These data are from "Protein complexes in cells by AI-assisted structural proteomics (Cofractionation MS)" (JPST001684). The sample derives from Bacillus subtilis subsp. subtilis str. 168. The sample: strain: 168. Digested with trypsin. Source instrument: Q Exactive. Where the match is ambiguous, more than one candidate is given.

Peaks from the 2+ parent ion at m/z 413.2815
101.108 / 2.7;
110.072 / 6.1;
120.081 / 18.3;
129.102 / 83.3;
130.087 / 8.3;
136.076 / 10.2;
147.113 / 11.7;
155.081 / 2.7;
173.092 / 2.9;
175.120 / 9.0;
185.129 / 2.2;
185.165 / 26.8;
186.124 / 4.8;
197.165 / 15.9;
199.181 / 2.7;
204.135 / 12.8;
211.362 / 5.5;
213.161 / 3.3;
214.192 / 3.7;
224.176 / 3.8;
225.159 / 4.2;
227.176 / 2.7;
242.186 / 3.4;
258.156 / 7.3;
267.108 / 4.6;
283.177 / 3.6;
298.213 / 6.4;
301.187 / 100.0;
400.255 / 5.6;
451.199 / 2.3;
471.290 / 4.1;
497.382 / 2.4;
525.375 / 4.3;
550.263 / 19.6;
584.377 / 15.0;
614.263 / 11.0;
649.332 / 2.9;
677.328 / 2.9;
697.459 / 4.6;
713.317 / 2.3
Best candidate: KIIAVPGK, probability 0.99
Modified residues: none; Molecular formula: C39H72N10O9; Monoisotopic mass: 824.5484 Da; Precursor mass error: +0.1 ppm; Matched intensity: 66%; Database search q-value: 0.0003; Protein's organism: Bacillus subtilis
Explained peaks: 301.187 (y3), 129.102 (y1-H2O), 584.377 (y6), 204.135 (y2), 147.113 (y1), 130.087 (y1-NH3), 298.213 (IIA internal), 400.255 (y4), 186.124 (y2-H2O), 697.459 (y7), 525.375 (b5), 225.159 (b2-NH3), 471.290 (y5), 224.176 (b2-H2O), 214.192 (a2), 283.177 (y3-H2O), 242.186 (b2), 199.181 (II-CO internal), 101.108 (a1), 227.176 (II internal), 155.081 (PG internal), 497.382 (a5), 185.129 (IA internal)